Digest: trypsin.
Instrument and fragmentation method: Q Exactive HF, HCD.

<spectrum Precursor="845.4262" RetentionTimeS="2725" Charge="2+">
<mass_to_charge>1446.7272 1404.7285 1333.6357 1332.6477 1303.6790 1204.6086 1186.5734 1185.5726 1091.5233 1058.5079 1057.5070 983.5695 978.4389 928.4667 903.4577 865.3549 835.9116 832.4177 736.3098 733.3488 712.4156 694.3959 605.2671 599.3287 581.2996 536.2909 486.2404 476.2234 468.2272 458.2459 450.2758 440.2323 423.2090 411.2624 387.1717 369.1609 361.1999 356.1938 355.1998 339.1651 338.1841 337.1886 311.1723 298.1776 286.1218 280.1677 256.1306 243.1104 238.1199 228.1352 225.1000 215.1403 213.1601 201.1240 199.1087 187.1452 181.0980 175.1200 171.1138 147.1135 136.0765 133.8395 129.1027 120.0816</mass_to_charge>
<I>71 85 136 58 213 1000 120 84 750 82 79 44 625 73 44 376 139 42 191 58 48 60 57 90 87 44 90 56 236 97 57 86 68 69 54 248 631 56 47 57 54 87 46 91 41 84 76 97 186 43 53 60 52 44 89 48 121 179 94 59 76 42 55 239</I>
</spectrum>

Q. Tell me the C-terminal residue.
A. R (arginine).

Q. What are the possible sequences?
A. MGPTVLLIEMEDWR (prob. 0.99)

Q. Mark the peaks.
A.
175.1200	y1 +R
361.1999	y2 +W
476.2234	y3 +D
605.2671	y4 +E
736.3098	y5 +M
865.3549	y6 +E
978.4389	y7 +I
1091.5233	y8 +L
1204.6086	y9 +L
1303.6790	y10 +V
1404.7285	y11 +T
286.1218	b3 +MGP
387.1717	b4 +T
486.2404	b5 +V
599.3287	b6 +L
712.4156	b7 +L
369.1609	b4-H2O
468.2272	b5-H2O
694.3959	b7-H2O
458.2459	a5
171.1138	int. PT-CO
181.0980	int. PT-H2O
199.1087	int. PT
201.1240	int. TV
213.1601	int. VL
238.1199	int. GPT-H2O
256.1306	int. GPT
280.1677	int. PTV-H2O
298.1776	int. PTV
355.1998	int. GPTV
411.2624	int. PTVL